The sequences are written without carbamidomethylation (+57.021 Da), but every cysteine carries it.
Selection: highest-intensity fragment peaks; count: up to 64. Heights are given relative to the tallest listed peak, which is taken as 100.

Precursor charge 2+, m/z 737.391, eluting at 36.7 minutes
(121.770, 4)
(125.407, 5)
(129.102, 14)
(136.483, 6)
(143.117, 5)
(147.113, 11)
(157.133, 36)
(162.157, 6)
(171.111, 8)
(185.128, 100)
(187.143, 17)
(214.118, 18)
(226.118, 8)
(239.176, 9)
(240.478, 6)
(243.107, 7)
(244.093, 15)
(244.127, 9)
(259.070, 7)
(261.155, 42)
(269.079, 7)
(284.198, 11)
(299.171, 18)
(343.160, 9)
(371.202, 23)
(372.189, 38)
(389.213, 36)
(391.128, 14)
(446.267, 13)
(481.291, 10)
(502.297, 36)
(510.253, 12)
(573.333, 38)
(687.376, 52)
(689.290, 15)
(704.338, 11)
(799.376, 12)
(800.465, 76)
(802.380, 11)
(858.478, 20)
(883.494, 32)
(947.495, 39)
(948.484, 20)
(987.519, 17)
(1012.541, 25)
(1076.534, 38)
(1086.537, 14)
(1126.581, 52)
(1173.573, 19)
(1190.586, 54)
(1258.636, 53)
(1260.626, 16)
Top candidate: LAVNEM(ox)LNAIQNK
Match confidence: very high
PTMs: oxidation on M6 | Elemental formula: C62H108N18O21S | Share of listed intensity explained: 74% | Cleavages seen: 11 of 12 | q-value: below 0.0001 | Protein's organism: Staphylococcus aureus | Measured neutral mass: 1472.767 Da | Stretches of unproven order: L1-A2
Fragment ions:
ion	m/z
y1	147.113
y2	261.155
y3	389.213
y4	502.297
y5	573.333
y6	687.376
y7	800.465
y8	947.495
y9	1076.534
y10	1190.586
b2	185.128
b3	284.198
y1-H2O	129.102
y2-NH3	244.127
y3-H2O	371.202
y3-NH3	372.189
y8-CH4SO	883.494
y9-CH4SO	1012.541
y10-CH4SO	1126.581
b5-NH3	510.253
a2	157.133
int AV-CO	143.117
int AV	171.111
int VN	214.118
int QN	243.107
int NE	244.093
int LNA	299.171
int VNE	343.160
int NEM(ox)	391.128

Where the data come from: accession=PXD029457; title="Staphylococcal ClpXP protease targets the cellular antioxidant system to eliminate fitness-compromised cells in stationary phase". The sample under study is from Staphylococcus aureus. Proteins were digested with trypsin. Run on Orbitrap Fusion Lumos.